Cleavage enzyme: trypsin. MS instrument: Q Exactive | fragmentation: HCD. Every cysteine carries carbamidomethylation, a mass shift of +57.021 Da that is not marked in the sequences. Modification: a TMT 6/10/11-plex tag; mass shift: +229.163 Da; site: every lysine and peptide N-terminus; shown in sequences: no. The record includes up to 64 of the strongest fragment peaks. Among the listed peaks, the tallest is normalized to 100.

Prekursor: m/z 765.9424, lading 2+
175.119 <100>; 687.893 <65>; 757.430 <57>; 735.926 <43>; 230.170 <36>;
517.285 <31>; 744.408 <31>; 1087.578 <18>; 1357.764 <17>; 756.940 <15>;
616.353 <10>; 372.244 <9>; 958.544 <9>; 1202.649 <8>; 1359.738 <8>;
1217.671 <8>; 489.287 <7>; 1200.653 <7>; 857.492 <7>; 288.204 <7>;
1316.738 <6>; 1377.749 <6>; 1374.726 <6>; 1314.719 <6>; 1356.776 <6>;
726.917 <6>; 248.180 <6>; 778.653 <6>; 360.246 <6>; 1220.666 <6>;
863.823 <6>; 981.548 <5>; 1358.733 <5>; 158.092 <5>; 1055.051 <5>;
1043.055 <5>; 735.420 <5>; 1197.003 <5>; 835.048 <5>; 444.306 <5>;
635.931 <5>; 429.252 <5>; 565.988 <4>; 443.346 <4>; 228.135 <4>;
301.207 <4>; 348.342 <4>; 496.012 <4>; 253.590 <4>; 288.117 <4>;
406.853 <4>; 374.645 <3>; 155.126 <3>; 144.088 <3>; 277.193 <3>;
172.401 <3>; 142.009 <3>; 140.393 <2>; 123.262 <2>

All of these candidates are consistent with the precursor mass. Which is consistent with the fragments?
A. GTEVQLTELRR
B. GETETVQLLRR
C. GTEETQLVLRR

It's A: GTEVQLTELRR. A count of matched b and y ions gives 10 for A, 6 for B and 6 for C.

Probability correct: 99%
Peak labels: 158.092 = y1-NH3; 175.119 = y1; 228.135 = VQ internal; 230.170 = whole tag; 360.246 = a2; 444.306 = y3; 489.287 = a3; 517.285 = b3; 616.353 = b4; 744.408 = b5; 756.940 = p-H2O²⁺; 757.430 = p-NH3²⁺; 857.492 = b6; 958.544 = b7; 1087.578 = b8; 1200.653 = b9; 1356.776 = b10